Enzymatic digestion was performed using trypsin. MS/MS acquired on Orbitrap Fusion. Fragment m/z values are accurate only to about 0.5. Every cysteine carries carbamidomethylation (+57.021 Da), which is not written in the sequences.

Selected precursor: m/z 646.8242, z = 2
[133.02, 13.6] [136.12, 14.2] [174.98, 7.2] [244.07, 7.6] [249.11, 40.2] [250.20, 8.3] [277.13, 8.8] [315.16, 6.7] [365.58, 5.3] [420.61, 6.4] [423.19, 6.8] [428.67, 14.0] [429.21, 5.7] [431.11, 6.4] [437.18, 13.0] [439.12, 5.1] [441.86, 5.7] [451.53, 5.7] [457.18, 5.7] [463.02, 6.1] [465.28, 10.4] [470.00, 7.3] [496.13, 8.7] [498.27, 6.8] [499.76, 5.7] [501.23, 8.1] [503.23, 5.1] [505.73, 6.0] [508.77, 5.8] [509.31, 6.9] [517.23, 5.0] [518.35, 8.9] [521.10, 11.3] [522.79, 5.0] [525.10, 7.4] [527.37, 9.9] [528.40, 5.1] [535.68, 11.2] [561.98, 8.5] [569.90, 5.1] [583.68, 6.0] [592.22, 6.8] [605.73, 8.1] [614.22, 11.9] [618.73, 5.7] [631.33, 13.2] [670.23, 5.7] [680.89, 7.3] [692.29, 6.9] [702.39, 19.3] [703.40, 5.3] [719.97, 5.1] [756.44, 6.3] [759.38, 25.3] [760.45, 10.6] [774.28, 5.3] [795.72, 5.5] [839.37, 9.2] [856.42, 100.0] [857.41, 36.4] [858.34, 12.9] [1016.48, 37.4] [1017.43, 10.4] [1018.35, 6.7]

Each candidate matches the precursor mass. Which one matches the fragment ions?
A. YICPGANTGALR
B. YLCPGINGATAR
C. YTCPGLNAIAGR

A fits best. Matched fragment ions of the b and y series: 11 for A, 9 for B and 2 for C.

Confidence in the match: almost certain
Ions assigned:
856.42	y_9
249.11	a_2
1016.48	y_10
857.41	y_9+i
759.38	y_8
702.39	y_7
428.67	y_9^2
631.33	y_6
437.18	b_3
614.22	y_6-NH3
760.45	y_8+i
1017.43	y_10+i
839.37	y_9-NH3
277.13	b_2
174.98	y_1
508.77	y_10^2
703.40	y_7+i